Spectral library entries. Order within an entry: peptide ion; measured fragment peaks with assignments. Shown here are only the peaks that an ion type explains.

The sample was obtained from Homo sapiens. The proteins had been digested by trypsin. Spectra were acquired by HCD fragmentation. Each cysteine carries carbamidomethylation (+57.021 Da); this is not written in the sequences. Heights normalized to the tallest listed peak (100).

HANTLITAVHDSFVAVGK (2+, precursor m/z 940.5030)
181.1084	24	a2
204.1339	41	y2
209.1026	100	b2
303.2026	37	y3
305.1351	37	b3-H2O
323.1448	17	b3
374.2380	56	y4
406.1817	28	b4-H2O
424.1910	28	b4
509.2841	19	a5
519.2650	39	b5-H2O
537.2755	60	b5
621.8137	15	b12-H2O^2
630.8190	32	b12^2
650.3626	54	b6
695.3526	31	b13-H2O^2
695.8441	26	b13-NH3^2
704.3481	33	b13^2
707.3992	19	y7
753.8861	56	b14^2
789.4045	75	b15^2
789.9047	85	b15^2 M+1
822.4367	43	b8
838.9417	25	b16^2
921.5132	41	b9
931.5006	35	parent-H2O^2
959.4938	49	y9
1058.5731	44	b10
1129.5942	25	y11
1230.6409	62	y12
1326.6924	20	y13-NH3
1343.7250	41	y13
1344.7346	42	y13 M+1
1506.7654	18	b14
1507.7739	19	b14 M+1
1671.9012	24	y16
Estimated confidence: 99%

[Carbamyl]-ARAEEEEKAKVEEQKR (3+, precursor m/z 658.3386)
102.0550	13	immonium E
175.1187	55	y1
200.1382	18	int(KA)
431.2717	11	y3
458.7633	15	y7^2
471.2332	12	b4
494.2827	19	y8^2
520.2468	12	b9-H2O^2
529.2505	29	b9^2
558.3328	11	y9^2
558.8329	14	y9^2 M+1
560.3157	26	y4
593.2946	49	b10^2
600.2706	13	b5
622.8506	21	y10^2
634.3224	12	b11-NH3^2
642.8287	25	b11^2
652.6653	100	parent-NH3^3
689.3572	70	y5
707.3549	11	b12^2
707.8534	12	b12^2 M+1
729.3145	39	b6
788.4255	92	y6
858.3565	59	b7
899.9570	17	b15^2
916.5209	44	y7
969.4319	11	b8-NH3
986.4483	25	b8
1057.4897	15	b9
Estimated confidence: 99%

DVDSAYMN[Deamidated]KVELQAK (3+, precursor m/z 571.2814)
101.0717	3	immonium Q
102.0559	4	immonium E
129.1031	11	y1-H2O
130.0871	6	y1-NH3
136.0765	7	immonium Y
147.1135	10	y1
159.0773	8	int(SA)
187.1087	100	a2
200.1406	2	y2-H2O
201.1245	2	y2-NH3
215.1039	19	b2
218.1512	9	y2
244.1300	3	int(N[Deamidated]K)
328.1993	2	y3-H2O
329.1833	1	y3-NH3
330.1314	8	b3
346.2109	3	y3
459.2950	5	y4
465.7693	2	y8^2
588.3376	5	y5
687.4077	8	y6
691.8564	8	y12^2
740.3650	3	y13-H2O^2
749.3702	22	y13^2
815.5028	4	y7
930.5303	14	y8
Estimated confidence: 98%